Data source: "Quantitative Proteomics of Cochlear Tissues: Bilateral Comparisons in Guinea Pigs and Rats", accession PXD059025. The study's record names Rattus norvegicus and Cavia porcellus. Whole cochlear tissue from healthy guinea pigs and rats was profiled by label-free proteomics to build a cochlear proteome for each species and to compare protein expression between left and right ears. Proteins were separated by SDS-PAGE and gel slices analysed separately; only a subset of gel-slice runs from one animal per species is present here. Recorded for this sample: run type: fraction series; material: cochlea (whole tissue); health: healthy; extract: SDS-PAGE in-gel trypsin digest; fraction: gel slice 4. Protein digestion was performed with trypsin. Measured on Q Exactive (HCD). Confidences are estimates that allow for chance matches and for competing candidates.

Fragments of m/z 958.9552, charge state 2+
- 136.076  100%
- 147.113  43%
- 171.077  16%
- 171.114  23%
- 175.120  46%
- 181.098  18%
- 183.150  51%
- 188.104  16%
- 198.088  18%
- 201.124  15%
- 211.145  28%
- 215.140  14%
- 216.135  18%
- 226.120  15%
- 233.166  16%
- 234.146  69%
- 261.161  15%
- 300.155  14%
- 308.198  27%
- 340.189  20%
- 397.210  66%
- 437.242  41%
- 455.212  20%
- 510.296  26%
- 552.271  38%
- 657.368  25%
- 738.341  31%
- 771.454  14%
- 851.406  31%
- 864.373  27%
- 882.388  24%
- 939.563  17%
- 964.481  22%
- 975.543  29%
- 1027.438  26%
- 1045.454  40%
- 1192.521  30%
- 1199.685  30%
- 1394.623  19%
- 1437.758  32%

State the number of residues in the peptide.
Peptide length = 17 residues.

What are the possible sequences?
NTPPIEDADGSYFLYSK
Reliability: high
Alternatives: none found

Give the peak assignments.
136.076: Y immonium
234.146: y2
397.210: y3
147.113: y1
437.242: int PPIE
552.271: int PPIED
851.406: y15^2+
308.198: int PPI
510.296: y4
657.368: y5
964.481: y8
455.212: int PIED
340.189: int PIE
1394.623: y12
216.135: y2-H2O
198.088: b2-H2O
188.104: a2

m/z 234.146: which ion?
The peak at m/z 234.146 is y2: the last 2 residues (SK), charge 1+.

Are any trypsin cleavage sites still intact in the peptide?
Zero.

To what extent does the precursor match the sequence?
Against the calculated m/z of 958.9493, the error is +6.2 ppm.

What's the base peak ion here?
The signal at m/z 136.076 corresponds to Y immonium, namely the immonium ion of tyrosine.